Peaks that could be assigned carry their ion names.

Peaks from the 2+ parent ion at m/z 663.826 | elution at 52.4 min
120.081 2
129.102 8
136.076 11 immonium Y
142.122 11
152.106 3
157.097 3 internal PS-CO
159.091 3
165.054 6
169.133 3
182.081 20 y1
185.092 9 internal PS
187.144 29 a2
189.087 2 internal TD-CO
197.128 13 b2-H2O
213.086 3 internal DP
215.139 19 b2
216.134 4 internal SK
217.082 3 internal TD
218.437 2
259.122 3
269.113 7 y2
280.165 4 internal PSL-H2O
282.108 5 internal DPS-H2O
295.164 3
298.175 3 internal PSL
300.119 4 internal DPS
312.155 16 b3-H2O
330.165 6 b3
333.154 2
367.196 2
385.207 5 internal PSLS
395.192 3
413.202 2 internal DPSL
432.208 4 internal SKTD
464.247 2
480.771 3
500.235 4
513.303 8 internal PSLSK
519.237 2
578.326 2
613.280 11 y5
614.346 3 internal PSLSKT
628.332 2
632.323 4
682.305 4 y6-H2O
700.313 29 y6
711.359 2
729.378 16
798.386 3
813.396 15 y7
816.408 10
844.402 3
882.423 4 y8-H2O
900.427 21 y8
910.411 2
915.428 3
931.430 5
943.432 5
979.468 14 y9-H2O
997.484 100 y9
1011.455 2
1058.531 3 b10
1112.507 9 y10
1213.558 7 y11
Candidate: ITDPSLSKTDSY
Chance of being right: 99%
Modified residues: none | Monoisotopic mass: 1325.6351 Da | Bonds covered: 9 of 11 | Protein: Dual E2 ubiquitin-conjugating enzyme/E3 ubiquitin-protein ligase BIRC6 (BIRC6, Q9NR09) | Protein positions: 4013-4024 | Taxon: Homo sapiens | Measured neutral mass: 1325.637 Da | Order not fixed by the main ion series: K8-D10

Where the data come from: Sample source (organism): Homo sapiens. Recorded for this sample: extract: MHC class I immunoprecipitated peptides. The peptides were not produced by a protease digestion step. These spectra were measured on orbitrap.